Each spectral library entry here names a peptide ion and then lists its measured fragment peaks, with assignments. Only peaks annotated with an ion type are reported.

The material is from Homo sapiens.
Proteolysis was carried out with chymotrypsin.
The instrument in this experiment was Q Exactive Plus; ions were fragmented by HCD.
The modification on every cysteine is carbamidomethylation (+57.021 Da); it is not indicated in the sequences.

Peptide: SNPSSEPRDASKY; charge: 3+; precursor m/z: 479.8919
102.055|7.5 (immonium E)
136.076|31.0 (immonium Y)
147.076|3.8 (y2-NH3^2)
157.061|52.8 (int(SS-H2O))
157.097|22.1 (int(PS-CO))
167.082|4.2 (int(PS-H2O))
174.087|18.8 (a2)
175.072|3.1 (int(SS))
182.081|24.2 (y1)
184.072|5.6 (b2-H2O)
185.056|43.1 (b2-NH3)
185.092|26.5 (int(PS))
189.087|3.2 (int(SE-CO))
202.082|72.0 (b2)
216.134|6.6 (int(SK))
217.081|5.6 (int(SE))
227.103|3.0 (int(EP))
254.113|9.6 (int(PSS-H2O))
272.124|4.5 (int(PSS))
282.109|5.3 (b3-NH3)
310.176|11.3 (y2)
397.208|3.4 (y3)
401.166|18.9 (int(PSSE))
409.712|3.1 (y7-H2O^2)
410.201|4.7 (y7-NH3^2)
412.866|64.9 (y11^3)
418.716|48.7 (y7^2)
468.249|5.4 (y4)
483.241|2.8 (y8^2)
526.754|20.0 (y9^2)
561.261|4.7 (y10-H2O^2)
570.269|43.4 (y10^2)
609.792|9.5 (y11-H2O^2)
618.796|100.0 (y11^2)
655.353|29.1 (int(PRDASK))
836.424|28.2 (y7)
1052.503|16.0 (y9)
1139.537|16.8 (y10)
Reliability: almost certain